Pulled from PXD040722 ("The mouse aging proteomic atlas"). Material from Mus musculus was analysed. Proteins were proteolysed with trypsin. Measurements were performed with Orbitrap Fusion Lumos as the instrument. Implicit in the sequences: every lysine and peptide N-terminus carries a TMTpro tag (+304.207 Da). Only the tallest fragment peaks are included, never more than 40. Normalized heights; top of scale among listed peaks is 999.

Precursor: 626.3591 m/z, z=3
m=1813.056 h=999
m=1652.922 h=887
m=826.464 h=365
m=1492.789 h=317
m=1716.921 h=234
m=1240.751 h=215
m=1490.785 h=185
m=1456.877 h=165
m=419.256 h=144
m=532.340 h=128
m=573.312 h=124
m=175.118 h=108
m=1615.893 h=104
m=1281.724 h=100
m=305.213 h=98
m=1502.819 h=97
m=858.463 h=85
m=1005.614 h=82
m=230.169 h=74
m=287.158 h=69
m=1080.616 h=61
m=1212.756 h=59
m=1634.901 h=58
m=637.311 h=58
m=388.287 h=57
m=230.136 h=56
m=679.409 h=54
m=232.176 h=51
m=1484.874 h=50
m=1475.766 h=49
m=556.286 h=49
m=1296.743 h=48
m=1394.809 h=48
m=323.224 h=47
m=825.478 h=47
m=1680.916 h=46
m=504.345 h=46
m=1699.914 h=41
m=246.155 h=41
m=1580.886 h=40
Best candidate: NIFEKPFM(ox)AR 99%
Formula: C74[13C]14H139N17[15N]4O21S | Monoisotopic mass: 1876.0526 Da | Precursor mass error: +1.5 ppm | Intensity explained: 27% | Backbone bonds with an ion: 7 of 9 | Species: Mus musculus
Annotation:
m=1813.056 h=999 [?]
m=1652.922 h=887 [?]
m=826.464 h=365 [?]
m=1492.789 h=317 [?]
m=1716.921 h=234 [?]
m=1240.751 h=215 [b5]
m=1490.785 h=185 [?]
m=1456.877 h=165 [a7]
m=419.256 h=144 [b1]
m=532.340 h=128 [b2]
m=573.312 h=124 [y5-CH4SO]
m=175.118 h=108 [y1]
m=1615.893 h=104 [?]
m=1281.724 h=100 [y8-CH4SO]
m=305.213 h=98 [intact tag]
m=1502.819 h=97 [?]
m=858.463 h=85 [?]
m=1005.614 h=82 [y6-CH4SO]
m=230.169 h=74 [?]
m=287.158 h=69 [?]
m=1080.616 h=61 [?]
m=1212.756 h=59 [a5]
m=1634.901 h=58 [?]
m=637.311 h=58 [y5]
m=388.287 h=57 [?]
m=230.136 h=56 [?]
m=679.409 h=54 [b3]
m=232.176 h=51 [?]
m=1484.874 h=50 [b7]
m=1475.766 h=49 [?]
m=556.286 h=49 [?]
m=1296.743 h=48 [?]
m=1394.809 h=48 [y9-CH4SO]
m=323.224 h=47 [?]
m=825.478 h=47 [?]
m=1680.916 h=46 [?]
m=504.345 h=46 [a2]
m=1699.914 h=41 [?]
m=246.155 h=41 [y2]
m=1580.886 h=40 [?]